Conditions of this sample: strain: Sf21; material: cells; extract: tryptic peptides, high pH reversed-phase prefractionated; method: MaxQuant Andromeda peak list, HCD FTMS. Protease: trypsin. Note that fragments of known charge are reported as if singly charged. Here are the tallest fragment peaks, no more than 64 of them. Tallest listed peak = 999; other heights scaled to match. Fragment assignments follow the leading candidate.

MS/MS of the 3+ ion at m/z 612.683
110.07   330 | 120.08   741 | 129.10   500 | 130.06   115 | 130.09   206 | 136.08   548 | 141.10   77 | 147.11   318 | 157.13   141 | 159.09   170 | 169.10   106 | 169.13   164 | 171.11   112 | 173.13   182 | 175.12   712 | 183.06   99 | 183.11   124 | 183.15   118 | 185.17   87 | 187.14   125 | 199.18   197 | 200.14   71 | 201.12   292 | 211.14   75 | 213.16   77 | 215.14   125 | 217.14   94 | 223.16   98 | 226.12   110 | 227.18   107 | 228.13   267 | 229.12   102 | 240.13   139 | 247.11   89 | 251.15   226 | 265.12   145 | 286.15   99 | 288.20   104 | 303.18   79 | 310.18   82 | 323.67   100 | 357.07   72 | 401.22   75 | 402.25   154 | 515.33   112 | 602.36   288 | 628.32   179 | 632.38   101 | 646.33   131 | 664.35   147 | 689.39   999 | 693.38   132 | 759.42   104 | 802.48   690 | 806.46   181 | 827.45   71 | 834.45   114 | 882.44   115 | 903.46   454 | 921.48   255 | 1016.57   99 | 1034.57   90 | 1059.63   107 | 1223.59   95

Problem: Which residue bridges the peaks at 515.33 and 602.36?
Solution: The distance between the peaks is 87.03, which fits the residue mass of serine (S), 87.03.

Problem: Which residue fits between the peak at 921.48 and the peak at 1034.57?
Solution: Taking the difference yields 113.09, in agreement with leucine or isoleucine (L/I), residue mass 113.08.

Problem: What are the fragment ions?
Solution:
175.12 → y1
303.18 → y2
402.25 → y3
515.33 → y4
602.36 → y5
689.39 → y6
802.48 → y7
1059.63 → y10
251.15 → b2
664.35 → b6
834.45 → b8
921.48 → b9
1034.57 → b10
286.15 → y2-17
646.33 → b6-18
323.67 → b6-18^2+
759.42 → b7-18
903.46 → b9-18
1016.57 → b10-18
223.16 → a2
806.46 → a8
171.11 → internal LG
173.13 → internal SI-28
183.11 → internal SI-18
183.15 → internal LP-28
185.17 → internal LV-28
187.14 → internal TL-28
199.18 → internal II-28
200.14 → internal VQ-28
201.12 → internal SI
211.14 → internal LP
213.16 → internal LV
215.14 → internal TL
226.12 → internal PQ
227.18 → internal II
228.13 → internal VQ
110.07 → imm H

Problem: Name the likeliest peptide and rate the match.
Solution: {"HLPQSTLGSIISSLVQR": "99%"}